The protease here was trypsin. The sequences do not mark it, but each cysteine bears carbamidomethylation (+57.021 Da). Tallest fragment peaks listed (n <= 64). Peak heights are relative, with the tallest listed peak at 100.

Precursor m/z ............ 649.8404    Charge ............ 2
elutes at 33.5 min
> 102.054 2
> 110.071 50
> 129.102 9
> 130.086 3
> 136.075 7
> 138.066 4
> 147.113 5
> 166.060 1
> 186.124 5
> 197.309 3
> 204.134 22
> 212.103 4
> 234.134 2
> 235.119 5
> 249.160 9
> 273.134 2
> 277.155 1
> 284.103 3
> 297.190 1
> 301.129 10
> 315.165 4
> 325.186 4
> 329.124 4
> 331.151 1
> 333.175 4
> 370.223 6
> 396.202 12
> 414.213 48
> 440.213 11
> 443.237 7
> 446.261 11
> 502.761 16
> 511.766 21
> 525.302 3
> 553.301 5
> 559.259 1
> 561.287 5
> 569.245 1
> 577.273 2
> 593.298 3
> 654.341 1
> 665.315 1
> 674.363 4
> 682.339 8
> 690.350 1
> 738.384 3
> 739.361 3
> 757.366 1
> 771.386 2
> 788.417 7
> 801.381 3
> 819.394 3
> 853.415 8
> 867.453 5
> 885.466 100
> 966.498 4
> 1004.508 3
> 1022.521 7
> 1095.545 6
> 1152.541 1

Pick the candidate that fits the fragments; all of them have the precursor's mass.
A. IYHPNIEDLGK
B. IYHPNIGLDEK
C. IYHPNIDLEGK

Candidate C.

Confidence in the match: 99%
Explained peaks:
ion	m/z
imm(E)	102.05
imm(H)	110.07
y1-18	129.10
y1-17	130.09
imm(Y)	136.08
y1	147.11
y2-18	186.12
y2	204.13
int. PN	212.10
int. HP	235.12
a2	249.16
int. YH-28	273.13
b2	277.16
int. YH	301.13
y3-18	315.17
int. PNI	325.19
y3	333.18
b3-18	396.20
b3	414.21
int. PNID	440.21
y8^2+	443.24
y4	446.26
y9-18^2+	502.76
y9^2+	511.77
int. PNIDL	553.30
y5	561.29
y10^2+	593.30
y6	674.36
int. PNIDLE	682.34
b6	738.38
y7-17	771.39
y7	788.42
b7	853.42
y8-18	867.45
y8	885.47
b8	966.50
y9-18	1004.51
y9	1022.52
b9	1095.55